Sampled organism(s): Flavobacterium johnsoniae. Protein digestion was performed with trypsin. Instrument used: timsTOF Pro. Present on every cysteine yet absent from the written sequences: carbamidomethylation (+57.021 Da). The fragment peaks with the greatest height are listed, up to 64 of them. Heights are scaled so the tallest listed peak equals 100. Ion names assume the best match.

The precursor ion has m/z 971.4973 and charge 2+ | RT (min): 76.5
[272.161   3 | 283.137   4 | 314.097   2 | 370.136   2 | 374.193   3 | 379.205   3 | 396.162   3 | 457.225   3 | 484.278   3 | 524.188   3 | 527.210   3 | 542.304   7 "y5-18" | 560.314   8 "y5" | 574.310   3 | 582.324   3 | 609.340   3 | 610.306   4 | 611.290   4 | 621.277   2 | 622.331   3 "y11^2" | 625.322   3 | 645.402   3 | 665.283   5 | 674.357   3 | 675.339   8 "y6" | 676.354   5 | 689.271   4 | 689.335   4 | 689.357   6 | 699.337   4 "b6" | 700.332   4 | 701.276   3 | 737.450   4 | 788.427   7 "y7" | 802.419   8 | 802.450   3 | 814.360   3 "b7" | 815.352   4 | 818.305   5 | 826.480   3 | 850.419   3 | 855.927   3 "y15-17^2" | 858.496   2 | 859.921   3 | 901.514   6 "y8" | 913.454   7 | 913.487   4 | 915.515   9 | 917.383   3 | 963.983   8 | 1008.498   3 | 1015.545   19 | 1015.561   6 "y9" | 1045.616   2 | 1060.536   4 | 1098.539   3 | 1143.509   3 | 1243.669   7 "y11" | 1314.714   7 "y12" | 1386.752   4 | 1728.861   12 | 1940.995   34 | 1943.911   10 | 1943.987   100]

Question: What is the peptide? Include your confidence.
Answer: TIYSYADINILDASNLR
Reliability: confident

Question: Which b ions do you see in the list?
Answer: b6 and b7.

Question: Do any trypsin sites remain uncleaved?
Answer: No site was missed.

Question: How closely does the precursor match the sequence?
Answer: The error is -2.2 ppm relative to the theoretical m/z of 971.4995.